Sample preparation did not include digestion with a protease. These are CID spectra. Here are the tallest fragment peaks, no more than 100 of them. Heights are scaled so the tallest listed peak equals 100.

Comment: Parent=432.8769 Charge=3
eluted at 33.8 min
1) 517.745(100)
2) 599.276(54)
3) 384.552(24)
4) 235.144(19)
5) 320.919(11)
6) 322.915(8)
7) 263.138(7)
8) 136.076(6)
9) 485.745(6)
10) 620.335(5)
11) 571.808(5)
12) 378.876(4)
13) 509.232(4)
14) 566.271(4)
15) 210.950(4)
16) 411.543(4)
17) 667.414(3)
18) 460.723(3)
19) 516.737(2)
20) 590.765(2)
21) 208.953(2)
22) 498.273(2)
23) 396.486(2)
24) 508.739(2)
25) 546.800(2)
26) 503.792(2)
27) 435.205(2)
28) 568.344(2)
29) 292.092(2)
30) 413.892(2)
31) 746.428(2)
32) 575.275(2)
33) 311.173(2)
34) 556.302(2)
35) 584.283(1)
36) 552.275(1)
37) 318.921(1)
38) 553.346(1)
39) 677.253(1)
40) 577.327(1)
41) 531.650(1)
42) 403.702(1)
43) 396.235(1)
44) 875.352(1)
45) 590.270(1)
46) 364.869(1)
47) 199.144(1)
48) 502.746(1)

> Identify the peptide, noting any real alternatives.
VYNNSRM(+15.99)LHF (high, 99%)

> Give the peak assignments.
136.076 immonium Y, 235.144 a2, 263.138 b2, 403.702 y6(2+), 411.543 p-CH4SO(3+), 460.723 y7(2+), 485.745 y8-CH4SO(2+), 508.739 y8-H2O(2+), 509.232 y8-NH3(2+), 517.745 y8(2+), 566.271 b9(2+), 590.270 y9-H2O(2+), 590.765 y9-NH3(2+), 599.276 y9(2+)

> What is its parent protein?
Ataxin-2-like protein (ATXN2L, Q8WWM7), residues 117 to 126.

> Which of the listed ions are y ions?
y6, y7, y8 and y9.

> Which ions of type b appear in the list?
b2 and b9.

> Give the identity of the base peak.
The peak at m/z 517.745 is assigned to y8(2+), which represents the last 8 residues (NNSRMLHF), charge 2+.